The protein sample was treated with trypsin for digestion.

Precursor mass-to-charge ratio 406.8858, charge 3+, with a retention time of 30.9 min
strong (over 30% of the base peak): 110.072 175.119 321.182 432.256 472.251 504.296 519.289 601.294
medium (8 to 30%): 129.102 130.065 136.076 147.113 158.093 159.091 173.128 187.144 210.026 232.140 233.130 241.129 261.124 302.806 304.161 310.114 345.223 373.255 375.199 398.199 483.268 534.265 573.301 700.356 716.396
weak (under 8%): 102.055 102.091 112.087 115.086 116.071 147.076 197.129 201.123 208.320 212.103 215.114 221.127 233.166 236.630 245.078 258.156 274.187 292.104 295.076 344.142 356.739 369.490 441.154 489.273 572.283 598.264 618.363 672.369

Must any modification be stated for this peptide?
No, none to report.

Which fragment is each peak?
[(175.119, "y_1"), (232.140, "y_2"), (345.223, "y_3"), (432.256, "y_4"), (519.289, "y_5"), (618.363, "y_6"), (258.156, "b_2"), (472.251, "b_4"), (236.630, "b_4++"), (601.294, "b_5"), (700.356, "b_6"), (158.093, "y_1-NH3"), (215.114, "y_2-NH3"), (241.129, "b_2-NH3"), (573.301, "a_5"), (672.369, "a_6"), (173.128, "int. SL-CO"), (201.123, "int. SL"), (245.078, "int. DE"), (344.142, "int. VDE"), (102.055, "immonium E"), (112.087, "immonium R-NH3")]

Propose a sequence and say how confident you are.
1. TRVDEVSSLGR, probability 99%

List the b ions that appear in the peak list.
b2, b4, b5 and b6.

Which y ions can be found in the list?
y1, y2, y3, y4, y5 and y6.